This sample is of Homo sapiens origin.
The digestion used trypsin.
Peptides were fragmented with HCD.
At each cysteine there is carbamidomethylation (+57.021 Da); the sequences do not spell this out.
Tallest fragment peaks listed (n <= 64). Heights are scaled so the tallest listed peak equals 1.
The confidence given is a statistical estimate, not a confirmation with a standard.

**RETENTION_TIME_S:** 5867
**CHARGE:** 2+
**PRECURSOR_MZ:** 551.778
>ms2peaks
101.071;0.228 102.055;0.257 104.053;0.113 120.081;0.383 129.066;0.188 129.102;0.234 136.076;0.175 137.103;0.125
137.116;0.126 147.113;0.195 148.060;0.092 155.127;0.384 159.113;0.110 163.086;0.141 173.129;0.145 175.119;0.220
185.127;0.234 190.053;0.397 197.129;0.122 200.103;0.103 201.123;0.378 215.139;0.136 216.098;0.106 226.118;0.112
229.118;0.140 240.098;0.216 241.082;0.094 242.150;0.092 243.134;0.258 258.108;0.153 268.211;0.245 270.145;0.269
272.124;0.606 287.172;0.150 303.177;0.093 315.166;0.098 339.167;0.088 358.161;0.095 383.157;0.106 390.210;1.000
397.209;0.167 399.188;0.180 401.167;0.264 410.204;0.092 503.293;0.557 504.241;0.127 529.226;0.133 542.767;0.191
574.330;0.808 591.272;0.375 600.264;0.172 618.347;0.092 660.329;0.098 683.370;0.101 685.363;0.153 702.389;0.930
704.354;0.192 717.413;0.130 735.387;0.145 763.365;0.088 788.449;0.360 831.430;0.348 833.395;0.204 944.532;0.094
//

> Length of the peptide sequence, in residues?
It has 9 residues.

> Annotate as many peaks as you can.
175.119 = y1 +R | 303.177 = y2 +Q | 390.210 = y3 +S | 503.293 = y4 +I | 574.330 = y5 +A | 702.389 = y6 +Q | 831.430 = y7 +E | 272.124 = b2 +(carb)-DL | 401.167 = b3 +E | 529.226 = b4 +Q | 600.264 = b5 +A | 685.363 = y6-NH3 | 383.157 = b3-H2O | 542.767 = precursor-H2O++ | 101.071 = imm(Q) | 102.055 = imm(E)

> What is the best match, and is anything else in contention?
1) (carb)-DLEQAISQR (near certain, 99%)